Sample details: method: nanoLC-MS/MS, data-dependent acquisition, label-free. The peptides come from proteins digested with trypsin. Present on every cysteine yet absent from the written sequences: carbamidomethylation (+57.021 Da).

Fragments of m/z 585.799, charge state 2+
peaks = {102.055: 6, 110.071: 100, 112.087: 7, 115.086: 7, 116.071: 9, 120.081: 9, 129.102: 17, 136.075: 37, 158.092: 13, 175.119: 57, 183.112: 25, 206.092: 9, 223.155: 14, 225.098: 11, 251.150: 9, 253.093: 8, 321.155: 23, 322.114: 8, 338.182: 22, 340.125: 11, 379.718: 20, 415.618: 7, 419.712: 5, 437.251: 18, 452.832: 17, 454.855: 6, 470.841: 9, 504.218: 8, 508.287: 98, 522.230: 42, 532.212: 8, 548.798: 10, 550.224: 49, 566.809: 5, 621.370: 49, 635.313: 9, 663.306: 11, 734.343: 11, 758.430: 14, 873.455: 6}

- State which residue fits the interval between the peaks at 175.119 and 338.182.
  The observed gap, 163.063, agrees with the residue mass of tyrosine (Y), 163.063.

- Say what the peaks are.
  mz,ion
110.07,imm(H)
112.09,imm(R-NH3)
136.08,imm(Y)
158.09,y1-NH3
175.12,y1
183.11,a2
223.16,int(HI-CO)
225.10,int(DH-CO)
251.15,int(HI)
253.09,int(DH)
321.16,y2-NH3
322.11,int(SDH-H2O)
338.18,y2
340.13,int(SDH)
379.72,y6 2+
437.25,y3
508.29,y4
522.23,a5
532.21,b5-H2O
550.22,b5
621.37,y5
635.31,a6
663.31,b6
734.34,b7
758.43,y6
873.46,y7

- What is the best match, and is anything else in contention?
  [Gln->pyro-Glu]-QVSDHIAVYR (99%)

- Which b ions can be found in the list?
  b5, b6 and b7.

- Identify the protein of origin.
  Selenoprotein P (Selenop, P25236), residues 106 to 115.

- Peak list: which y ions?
  y1, y2, y3, y4, y5, y6 and y7.